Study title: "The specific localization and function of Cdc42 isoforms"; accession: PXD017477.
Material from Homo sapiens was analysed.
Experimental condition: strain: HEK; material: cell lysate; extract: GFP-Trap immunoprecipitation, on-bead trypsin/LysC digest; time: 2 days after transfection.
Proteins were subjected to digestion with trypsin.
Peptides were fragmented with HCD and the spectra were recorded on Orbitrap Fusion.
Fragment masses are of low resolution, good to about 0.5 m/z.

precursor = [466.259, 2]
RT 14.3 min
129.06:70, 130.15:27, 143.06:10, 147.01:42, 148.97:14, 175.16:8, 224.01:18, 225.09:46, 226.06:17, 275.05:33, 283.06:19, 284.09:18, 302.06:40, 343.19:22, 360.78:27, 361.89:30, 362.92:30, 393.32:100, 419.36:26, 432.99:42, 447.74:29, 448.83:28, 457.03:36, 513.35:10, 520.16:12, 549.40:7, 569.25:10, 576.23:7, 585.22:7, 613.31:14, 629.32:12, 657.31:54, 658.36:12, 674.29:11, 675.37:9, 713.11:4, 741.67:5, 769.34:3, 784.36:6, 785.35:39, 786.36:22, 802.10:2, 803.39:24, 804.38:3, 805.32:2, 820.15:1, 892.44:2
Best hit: FRDTHKK 90%
Molecular formula: C41H66N14O11
Explained intensity: 36%
From protein: RNA-binding protein 25 (RBM25, P49756)
Protein positions: 284-290
Organism: Homo sapiens
Annotated peaks:
- y1, 147.01
- y2, 275.05
- y4, 513.35
- y6, 784.36
- b3, 419.36
- b4, 520.16
- b5, 657.31
- b6, 785.35
- y1-18, 129.06
- p-18(2+), 457.03
- b5 M+1, 658.36
- b6 M+1, 786.36